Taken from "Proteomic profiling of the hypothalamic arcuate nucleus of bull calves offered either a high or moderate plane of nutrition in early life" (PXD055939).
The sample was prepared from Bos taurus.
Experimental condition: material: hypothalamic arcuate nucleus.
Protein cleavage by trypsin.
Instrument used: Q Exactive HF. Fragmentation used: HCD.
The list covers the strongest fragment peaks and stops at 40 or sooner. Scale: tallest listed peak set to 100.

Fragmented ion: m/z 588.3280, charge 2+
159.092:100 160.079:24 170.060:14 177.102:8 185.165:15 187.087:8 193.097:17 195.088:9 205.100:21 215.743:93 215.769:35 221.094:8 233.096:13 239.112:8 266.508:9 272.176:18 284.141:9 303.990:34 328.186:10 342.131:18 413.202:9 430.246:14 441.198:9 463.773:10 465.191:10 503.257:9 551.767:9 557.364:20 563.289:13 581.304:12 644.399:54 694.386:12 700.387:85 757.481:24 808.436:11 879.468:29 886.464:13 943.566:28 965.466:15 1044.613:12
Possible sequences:
* MTWISPVTLK 99%
Modifications: none
Molecular formula: C55H90N12O14S
Calculated monoisotopic mass: 1174.6420 Da
Intensity explained: 32%
Backbone bonds with an ion: 5 of 9
Order taken from the database: P6-K10
Fragment matches:
159.092: immonium W
205.100: a2
233.096: b2
463.773: y8-NH3^2+
557.364: y5
644.399: y6
757.481: y7
943.566: y8
1044.613: y9
Probable co-eluting peptide: GHISSVLNAWPEDVIK [z=3] - b2 195.088, b6 581.304, b7 694.386, y6 700.387, b8 808.436, b9 879.468, y7 886.464